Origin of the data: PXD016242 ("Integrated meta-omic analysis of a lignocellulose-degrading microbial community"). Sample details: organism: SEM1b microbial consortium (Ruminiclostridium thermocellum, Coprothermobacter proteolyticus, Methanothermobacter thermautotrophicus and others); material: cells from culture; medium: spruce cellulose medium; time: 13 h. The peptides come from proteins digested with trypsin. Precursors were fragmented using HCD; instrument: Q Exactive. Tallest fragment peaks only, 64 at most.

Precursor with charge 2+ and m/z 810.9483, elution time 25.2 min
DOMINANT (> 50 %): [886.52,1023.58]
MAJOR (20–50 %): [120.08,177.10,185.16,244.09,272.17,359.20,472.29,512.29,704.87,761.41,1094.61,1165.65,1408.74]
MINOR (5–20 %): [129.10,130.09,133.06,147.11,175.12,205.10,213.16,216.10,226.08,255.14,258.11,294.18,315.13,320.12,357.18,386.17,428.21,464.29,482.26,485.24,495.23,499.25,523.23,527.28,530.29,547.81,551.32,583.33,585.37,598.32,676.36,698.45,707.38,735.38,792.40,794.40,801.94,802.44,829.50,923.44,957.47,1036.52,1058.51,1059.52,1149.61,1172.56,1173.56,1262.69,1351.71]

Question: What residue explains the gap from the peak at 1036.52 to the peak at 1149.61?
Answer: Measured gap 113.09 versus residue mass 113.08: a match to leucine or isoleucine (L/I).

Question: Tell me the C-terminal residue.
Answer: Arginine (R)

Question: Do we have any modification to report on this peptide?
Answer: No, none.

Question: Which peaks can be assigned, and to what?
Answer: y1 175.12 | y2 272.17 | y3 359.20 | y4 472.29 | y5 585.37 | y6 698.45 | y7 829.50 | y8 886.52 | y9 1023.58 | y9^2+ 512.29 | y10 1094.61 | y10^2+ 547.81 | y11 1165.65 | y11^2+ 583.33 | y13 1351.71 | y13^2+ 676.36 | y14 1408.74 | y14^2+ 704.87 | y15^2+ 761.41 | b2 213.16 | b6 527.28 | b7 598.32 | b8 735.38 | b9 792.40 | b10 923.44 | b11 1036.52 | b12 1149.61 | b13 1262.69 | y2-NH3 255.14 | a2 185.16 | a8 707.38 | prec-H2O^2+ 801.94 | prec-NH3^2+ 802.44 | int GGE-H2O 226.08 | int GGE 244.09 | int GEA 258.11 | int GGEA 315.13 | int LGGE 357.18

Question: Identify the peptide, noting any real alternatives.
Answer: VLGGEAAHGMLILSPR
Reliability: 0.99
Probable second peptide in the scan: GFDQNTYNESGIFK (2+), giving y1 147.11 | b2 205.10 | y2 294.18 | b3 320.12 | y4 464.29 | y5 551.32 | y7 794.40 | y8 957.47 | y9 1058.51 | y10 1172.56